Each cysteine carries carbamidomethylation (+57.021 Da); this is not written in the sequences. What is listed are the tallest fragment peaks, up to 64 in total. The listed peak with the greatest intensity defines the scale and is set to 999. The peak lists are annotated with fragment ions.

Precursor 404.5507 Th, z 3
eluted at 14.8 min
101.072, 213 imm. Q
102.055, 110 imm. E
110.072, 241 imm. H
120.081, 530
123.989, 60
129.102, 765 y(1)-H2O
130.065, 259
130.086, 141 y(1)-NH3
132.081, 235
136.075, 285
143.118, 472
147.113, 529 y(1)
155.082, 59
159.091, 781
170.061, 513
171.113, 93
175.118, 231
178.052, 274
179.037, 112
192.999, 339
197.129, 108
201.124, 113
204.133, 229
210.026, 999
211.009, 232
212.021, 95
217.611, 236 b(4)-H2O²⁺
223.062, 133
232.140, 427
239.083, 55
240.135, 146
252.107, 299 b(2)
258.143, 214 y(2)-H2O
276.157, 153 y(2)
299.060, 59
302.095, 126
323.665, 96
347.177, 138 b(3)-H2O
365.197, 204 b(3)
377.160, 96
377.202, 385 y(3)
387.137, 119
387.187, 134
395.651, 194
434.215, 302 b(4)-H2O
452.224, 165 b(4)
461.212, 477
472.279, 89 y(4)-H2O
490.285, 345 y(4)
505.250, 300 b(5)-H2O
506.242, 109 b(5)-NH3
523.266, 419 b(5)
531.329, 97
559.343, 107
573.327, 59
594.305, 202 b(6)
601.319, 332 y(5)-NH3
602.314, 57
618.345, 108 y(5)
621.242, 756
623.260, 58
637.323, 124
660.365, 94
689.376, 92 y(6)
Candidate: HNLSAAQLTEK (secure)
Modified residues: none | Calculated mass: 1210.6306 Da | Bonds covered: 9 of 10 | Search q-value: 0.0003 | Protein's organism: Bacillus subtilis | Observed mass: 1210.630 Da | Stretches of unproven order: H1-N2

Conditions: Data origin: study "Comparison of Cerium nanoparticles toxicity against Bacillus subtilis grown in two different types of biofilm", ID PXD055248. Species sampled: Bacillus subtilis. The study compares the proteome of Bacillus subtilis grown in two biofilm modes, pellicle biofilm and swarming, and the bacterial response to cerium oxide and SiO2 nanoparticles at high and low concentrations in each mode. Shotgun proteomics was used to find differences linked to growth mode, such as sporulation, and to nanoparticle exposure, such as iron homeostasis. The protease used was trypsin. Acquisition was done on Q Exactive.